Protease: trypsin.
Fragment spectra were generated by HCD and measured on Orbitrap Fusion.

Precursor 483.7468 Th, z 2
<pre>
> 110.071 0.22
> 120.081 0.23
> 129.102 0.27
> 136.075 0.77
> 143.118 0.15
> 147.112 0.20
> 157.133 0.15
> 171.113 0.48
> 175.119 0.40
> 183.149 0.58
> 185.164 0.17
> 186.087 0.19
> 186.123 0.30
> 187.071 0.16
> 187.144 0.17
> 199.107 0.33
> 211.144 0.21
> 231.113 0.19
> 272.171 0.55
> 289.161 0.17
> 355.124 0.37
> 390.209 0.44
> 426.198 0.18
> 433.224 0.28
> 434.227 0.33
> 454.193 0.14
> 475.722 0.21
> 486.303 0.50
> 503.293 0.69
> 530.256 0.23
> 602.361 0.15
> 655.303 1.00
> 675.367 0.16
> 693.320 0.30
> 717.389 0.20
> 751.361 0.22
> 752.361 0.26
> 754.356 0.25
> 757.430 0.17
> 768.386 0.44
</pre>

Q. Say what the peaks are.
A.
175.119	y1+ +R
655.303	y5+
768.386	y6+ +I
433.224	y7++ +P
199.107	b2+ +TP
751.361	y6-NH3+
171.113	a2+
136.075	Y immonium

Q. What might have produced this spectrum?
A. TPISEYTR
Confidence in the match: almost certain, 99%
Not ruled out: none found

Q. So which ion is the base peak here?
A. Ion y5+ is the peak at m/z 655.303: the last 5 residues (SEYTR), charge 1+.

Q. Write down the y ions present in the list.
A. y1, y5, y6 and y7.